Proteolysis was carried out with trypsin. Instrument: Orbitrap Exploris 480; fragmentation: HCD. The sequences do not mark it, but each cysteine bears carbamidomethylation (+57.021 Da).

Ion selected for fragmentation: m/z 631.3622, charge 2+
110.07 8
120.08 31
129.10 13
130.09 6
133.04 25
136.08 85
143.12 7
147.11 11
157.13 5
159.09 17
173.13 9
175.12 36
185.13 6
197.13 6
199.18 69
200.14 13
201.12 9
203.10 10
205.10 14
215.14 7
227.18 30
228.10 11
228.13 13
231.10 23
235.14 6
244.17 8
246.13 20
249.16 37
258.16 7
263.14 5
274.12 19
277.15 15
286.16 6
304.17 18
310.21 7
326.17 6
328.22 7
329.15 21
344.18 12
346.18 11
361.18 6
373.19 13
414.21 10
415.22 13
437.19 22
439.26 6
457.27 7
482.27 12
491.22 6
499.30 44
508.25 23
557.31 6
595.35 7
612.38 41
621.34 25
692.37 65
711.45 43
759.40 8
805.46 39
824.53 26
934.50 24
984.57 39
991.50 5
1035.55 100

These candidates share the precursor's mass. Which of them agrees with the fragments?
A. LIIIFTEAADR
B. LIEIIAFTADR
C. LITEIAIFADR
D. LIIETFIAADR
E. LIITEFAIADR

Option C.

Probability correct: 99%
Peak labels: 175.12: y1 +R, 361.18: y3 +AD, 508.25: y4 +F, 621.34: y5 +I, 692.37: y6 +A, 805.46: y7 +I, 934.50: y8 +E, 1035.55: y9 +T, 227.18: b2 +LI, 328.22: b3 +T, 457.27: b4 +E, 491.22: y4-NH3, 310.21: b3-H2O, 199.18: a2, 326.17: ITE-H2O internal, 344.18: ITE internal, 415.22: TEIA internal, 120.08: Imm-F
Likely also present: YLCLVLPLRN/2 at m/z 630.86, with 277.15: b2, 437.19: b3, 499.30: y4, 612.38: y5, 711.45: y6, 824.53: y7, 984.57: y8